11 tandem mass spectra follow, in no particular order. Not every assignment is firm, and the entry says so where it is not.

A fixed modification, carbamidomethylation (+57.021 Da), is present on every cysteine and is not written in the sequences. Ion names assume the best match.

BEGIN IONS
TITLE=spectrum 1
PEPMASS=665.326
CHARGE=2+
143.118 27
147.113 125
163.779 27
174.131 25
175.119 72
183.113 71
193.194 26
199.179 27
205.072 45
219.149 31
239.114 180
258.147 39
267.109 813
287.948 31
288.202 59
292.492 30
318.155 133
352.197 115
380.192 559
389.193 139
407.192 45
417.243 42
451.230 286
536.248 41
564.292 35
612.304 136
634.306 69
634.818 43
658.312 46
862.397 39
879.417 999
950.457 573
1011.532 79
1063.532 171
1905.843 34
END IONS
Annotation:
- a2, 239.114
- b2, 267.109
- a3, 352.197
- b3, 380.192
- b4, 451.230
- y7-NH3, 862.397
- y7, 879.417
- y8, 950.457
- y9, 1063.532
Candidate sequences:
1) EHIAKRAMENM (more likely than not)

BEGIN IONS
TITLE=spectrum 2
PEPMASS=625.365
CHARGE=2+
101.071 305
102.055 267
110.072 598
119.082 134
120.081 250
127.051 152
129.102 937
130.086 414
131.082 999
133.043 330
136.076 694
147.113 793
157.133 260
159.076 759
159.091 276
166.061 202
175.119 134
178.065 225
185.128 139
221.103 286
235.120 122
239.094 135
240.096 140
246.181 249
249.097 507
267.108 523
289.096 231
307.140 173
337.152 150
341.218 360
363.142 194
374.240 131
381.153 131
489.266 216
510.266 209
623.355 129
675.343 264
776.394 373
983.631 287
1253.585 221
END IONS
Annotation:
- imm(Q), 101.071
- a1, 102.055
- imm(H), 110.072
- y1-H2O, 129.102
- y1-NH3, 130.086
- y1, 147.113
- y2, 246.181
- b2-H2O, 249.097
- b2, 267.108
- internal LQV, 341.218
- b3-H2O, 363.142
- b3, 381.153
- y9, 983.631
Candidate sequences:
1) EHNLQVLGLVK (highly likely)
Backbone bonds with an ion: 4 of 10
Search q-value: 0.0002
Protein match: Neogenin (NEO1, Q92859)
Order taken from the database: E1-H2, L4-L9

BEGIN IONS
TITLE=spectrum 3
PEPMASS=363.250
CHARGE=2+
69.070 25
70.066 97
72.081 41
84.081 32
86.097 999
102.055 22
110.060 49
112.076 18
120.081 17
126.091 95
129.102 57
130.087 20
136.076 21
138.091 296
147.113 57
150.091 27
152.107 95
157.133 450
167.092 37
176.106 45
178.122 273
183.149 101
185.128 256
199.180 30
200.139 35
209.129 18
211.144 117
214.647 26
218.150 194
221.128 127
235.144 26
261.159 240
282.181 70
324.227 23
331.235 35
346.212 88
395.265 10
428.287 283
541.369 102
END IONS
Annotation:
- imm(P), 70.066
- imm(K-NH3), 84.081
- imm(L/I), 86.097
- y1-H2O, 129.102
- y1-NH3, 130.087
- y1, 147.113
- a2, 157.133
- internal IP-CO, 183.149
- b2, 185.128
- y2-H2O, 200.139
- internal IP, 211.144
- y4++, 214.647
- y2, 218.150
- internal PLA, 282.181
- internal LIP, 324.227
- y3, 331.235
- b4, 395.265
- y4, 428.287
- y5, 541.369
Candidate sequences:
1) ALIPLAK (highly likely)
Backbone bonds with an ion: 5 of 6
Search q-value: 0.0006
Order taken from the database: A1-L2

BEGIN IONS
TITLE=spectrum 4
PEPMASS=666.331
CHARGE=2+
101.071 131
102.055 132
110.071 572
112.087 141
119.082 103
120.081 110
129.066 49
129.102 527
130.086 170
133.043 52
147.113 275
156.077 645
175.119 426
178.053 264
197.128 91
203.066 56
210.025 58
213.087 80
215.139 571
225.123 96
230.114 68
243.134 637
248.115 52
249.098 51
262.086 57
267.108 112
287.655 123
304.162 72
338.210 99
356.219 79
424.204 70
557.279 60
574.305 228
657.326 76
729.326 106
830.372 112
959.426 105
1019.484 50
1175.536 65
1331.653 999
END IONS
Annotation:
- a1, 102.055
- imm(R-NH3), 112.087
- y1, 175.119
- a2, 215.139
- b2-H2O, 225.123
- b2, 243.134
- y2, 304.162
- b3-H2O, 338.210
- b3, 356.219
- y7++, 424.204
- y4-NH3, 557.279
- y4, 574.305
- precursor-H2O++, 657.326
- y6-NH3, 729.326
- y7-NH3, 830.372
- y8-NH3, 959.426
- precursor, 1331.653
Candidate sequences:
1) ELLETGDNRER (almost certain)
Backbone bonds with an ion: 6 of 10
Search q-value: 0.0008
Protein match: Proenkephalin-A (PENK, P01210)
Order taken from the database: E1-L2, T5-D7, N8-R9

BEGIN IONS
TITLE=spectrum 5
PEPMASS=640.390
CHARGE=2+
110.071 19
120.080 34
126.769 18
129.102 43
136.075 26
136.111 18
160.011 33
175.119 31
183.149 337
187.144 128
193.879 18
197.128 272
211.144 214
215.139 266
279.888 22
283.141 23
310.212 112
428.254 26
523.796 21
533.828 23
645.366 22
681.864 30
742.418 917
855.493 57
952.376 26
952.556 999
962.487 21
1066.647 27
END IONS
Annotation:
- y1, 175.119
- internal IP-CO, 183.149
- a2, 187.144
- b2-H2O, 197.128
- internal IP, 211.144
- b2, 215.139
- internal PNA, 283.141
- b3-H2O, 310.212
- y8++, 428.254
- y6, 645.366
- y7, 742.418
- y9, 952.556
Candidate sequences:
1) ITIPLPNAALTR (almost certain)
Backbone bonds with an ion: 6 of 11
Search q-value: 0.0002
Protein match: Reelin (RELN, P78509)
Order taken from the database: I1-T2, N7-T11

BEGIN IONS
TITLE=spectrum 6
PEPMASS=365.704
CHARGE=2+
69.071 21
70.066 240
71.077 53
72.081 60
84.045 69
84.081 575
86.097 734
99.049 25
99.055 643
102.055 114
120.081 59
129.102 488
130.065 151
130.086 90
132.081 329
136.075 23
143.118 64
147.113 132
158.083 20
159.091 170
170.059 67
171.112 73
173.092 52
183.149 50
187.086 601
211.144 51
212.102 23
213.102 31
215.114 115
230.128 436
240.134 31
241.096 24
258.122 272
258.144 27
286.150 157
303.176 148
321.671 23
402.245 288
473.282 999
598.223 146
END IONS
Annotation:
- imm(V), 72.081
- imm(W), 159.091
- y2-NH3, 215.114
- a2, 230.128
- b2, 258.122
- y3-NH3, 286.150
- y3, 303.176
- y4, 402.245
- y5, 473.282
Candidate sequences:
1) WAAVAGR (highly likely)
Backbone bonds with an ion: 3 of 6
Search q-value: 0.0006
Order taken from the database: W1-A2, A5-R7

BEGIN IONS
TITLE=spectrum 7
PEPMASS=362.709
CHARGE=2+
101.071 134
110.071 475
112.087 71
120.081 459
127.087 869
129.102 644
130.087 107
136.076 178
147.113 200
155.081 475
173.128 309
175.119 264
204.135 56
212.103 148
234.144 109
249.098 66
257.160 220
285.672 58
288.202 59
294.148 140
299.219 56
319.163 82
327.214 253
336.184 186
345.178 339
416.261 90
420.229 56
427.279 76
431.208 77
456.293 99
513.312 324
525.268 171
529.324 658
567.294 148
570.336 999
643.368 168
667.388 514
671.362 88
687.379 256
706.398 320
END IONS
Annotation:
- imm(Q), 101.071
- imm(R-NH3), 112.087
- a2, 127.087
- b2, 155.081
- y1, 175.119
- b3, 212.103
- y4++, 257.160
- y5++, 285.672
- y2, 288.202
- y3, 416.261
- y4, 513.312
- y5, 570.336
- y6, 667.388
Candidate sequences:
1) GPGPQLR (almost certain)
Backbone bonds with an ion: 6 of 6
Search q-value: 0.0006
Protein match: Chromogranin-A (CHGA, P10645)
Order taken from the database: none

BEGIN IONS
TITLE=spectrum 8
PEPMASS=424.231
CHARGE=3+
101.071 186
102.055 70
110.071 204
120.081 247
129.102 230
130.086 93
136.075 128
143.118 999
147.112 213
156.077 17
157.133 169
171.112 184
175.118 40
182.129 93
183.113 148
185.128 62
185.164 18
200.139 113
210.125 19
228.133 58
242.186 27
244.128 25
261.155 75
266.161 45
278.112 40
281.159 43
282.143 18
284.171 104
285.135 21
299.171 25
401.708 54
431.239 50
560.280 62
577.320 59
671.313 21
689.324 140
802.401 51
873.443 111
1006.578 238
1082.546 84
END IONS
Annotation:
- imm(Q), 101.071
- imm(E), 102.055
- imm(H), 110.071
- imm(F), 120.081
- y1-H2O, 129.102
- y1-NH3, 130.086
- a2, 143.118
- y1, 147.112
- internal AL-CO, 157.133
- b2, 171.112
- internal AL, 185.128
- internal QV-CO, 200.139
- internal QV, 228.133
- y2-H2O, 266.161
- b3-H2O, 281.159
- b3-NH3, 282.143
- y2, 284.171
- internal FH, 285.135
- b3, 299.171
- y6++, 401.708
- y3, 431.239
- y4, 560.280
- y5-H2O, 671.313
- y5, 689.324
- y6, 802.401
- y7, 873.443
Candidate sequences:
1) GLQVALEEFHK (almost certain)
Backbone bonds with an ion: 9 of 10
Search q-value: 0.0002
Protein match: Retinoic acid receptor responder protein 2 (RARRES2, Q99969)
Order taken from the database: G1-L2

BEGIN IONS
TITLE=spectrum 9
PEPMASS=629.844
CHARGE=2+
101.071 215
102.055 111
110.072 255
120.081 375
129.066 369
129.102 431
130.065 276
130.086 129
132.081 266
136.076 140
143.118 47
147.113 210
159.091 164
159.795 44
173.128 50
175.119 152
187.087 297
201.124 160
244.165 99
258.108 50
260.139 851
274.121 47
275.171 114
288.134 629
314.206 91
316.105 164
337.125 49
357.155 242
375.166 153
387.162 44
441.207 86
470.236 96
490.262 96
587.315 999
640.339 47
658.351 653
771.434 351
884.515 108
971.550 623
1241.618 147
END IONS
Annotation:
- imm(Q), 101.071
- internal GA, 129.066
- y1-H2O, 129.102
- y1-NH3, 130.086
- y1, 147.113
- imm(W), 159.091
- y2-NH3, 201.124
- a2, 260.139
- y3, 275.171
- b2, 288.134
- internal SLL, 314.206
- b3-H2O, 357.155
- b3, 375.166
- internal PSQGA, 441.207
- b4-H2O, 470.236
- y5, 490.262
- y6, 587.315
- y7-H2O, 640.339
- y7, 658.351
- y8, 771.434
- y9, 884.515
- y10, 971.550
Candidate sequences:
1) TWSLLAPSQGAK (almost certain)
Backbone bonds with an ion: 8 of 11
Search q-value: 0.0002
Protein match: Multiple epidermal growth factor-like domains protein 8 (MEGF8, Q7Z7M0)
Order taken from the database: T1-W2, S8-Q9, G10-A11

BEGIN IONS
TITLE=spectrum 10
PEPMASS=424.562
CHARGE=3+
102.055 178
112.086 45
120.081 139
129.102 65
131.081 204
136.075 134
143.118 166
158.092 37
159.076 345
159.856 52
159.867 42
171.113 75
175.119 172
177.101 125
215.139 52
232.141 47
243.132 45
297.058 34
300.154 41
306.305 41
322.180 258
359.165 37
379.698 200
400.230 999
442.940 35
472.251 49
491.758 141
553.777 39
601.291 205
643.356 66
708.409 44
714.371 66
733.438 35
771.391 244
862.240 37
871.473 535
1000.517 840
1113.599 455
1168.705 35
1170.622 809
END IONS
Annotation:
- imm(E), 102.055
- imm(R-NH3), 112.086
- a2, 131.081
- internal GL-CO, 143.118
- y1-NH3, 158.092
- b2, 159.076
- internal GL, 171.113
- y1, 175.119
- internal LE-CO, 215.139
- y2, 232.141
- internal LE, 243.132
- internal GLE, 300.154
- internal SRD, 359.165
- y7++, 379.698
- y4, 400.230
- internal LSRD, 472.251
- y9-H2O++, 491.758
- y8, 871.473
- y9, 1000.517
- y10, 1113.599
- y11, 1170.622
Candidate sequences:
1) TGLELSRDPAGR (almost certain)
Backbone bonds with an ion: 8 of 11
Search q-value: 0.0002
Protein match: Phospholipid transfer protein (PLTP, P55058)
Order taken from the database: S6-D8, P9-A10

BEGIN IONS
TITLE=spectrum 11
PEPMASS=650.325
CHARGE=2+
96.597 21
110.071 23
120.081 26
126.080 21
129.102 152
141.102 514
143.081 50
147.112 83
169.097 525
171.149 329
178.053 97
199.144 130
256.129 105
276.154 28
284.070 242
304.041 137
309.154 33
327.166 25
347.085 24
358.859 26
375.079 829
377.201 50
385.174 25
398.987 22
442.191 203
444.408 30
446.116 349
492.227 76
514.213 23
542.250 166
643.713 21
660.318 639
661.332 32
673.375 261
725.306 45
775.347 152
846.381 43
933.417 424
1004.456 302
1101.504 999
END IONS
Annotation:
- y1-H2O, 129.102
- internal PA-CO, 141.102
- y1, 147.112
- internal PA, 169.097
- a2, 171.149
- b2, 199.144
- internal PAS, 256.129
- y2, 276.154
- internal PASA, 327.166
- y3, 377.201
- internal PASAD, 442.191
- y4, 492.227
- internal PADTE, 514.213
- y11-H2O++, 542.250
- y6, 660.318
- y7, 775.347
- y8, 846.381
- y9, 933.417
- y10, 1004.456
- y11, 1101.504
Candidate sequences:
1) VVPASADPADTEK (almost certain)
Backbone bonds with an ion: 10 of 12
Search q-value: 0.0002
Protein match: Metalloproteinase inhibitor 4 (TIMP4, Q99727)
Order taken from the database: P8-A9

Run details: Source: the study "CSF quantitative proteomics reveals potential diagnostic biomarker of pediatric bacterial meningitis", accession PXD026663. This one is from Homo sapiens. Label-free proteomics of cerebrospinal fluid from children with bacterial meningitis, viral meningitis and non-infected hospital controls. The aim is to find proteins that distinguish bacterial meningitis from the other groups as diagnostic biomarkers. Peptides were produced with trypsin as the protease. Analysis was carried out on Q Exactive. Fragment peaks have been charge-reduced to 1+ wherever their charge could be determined.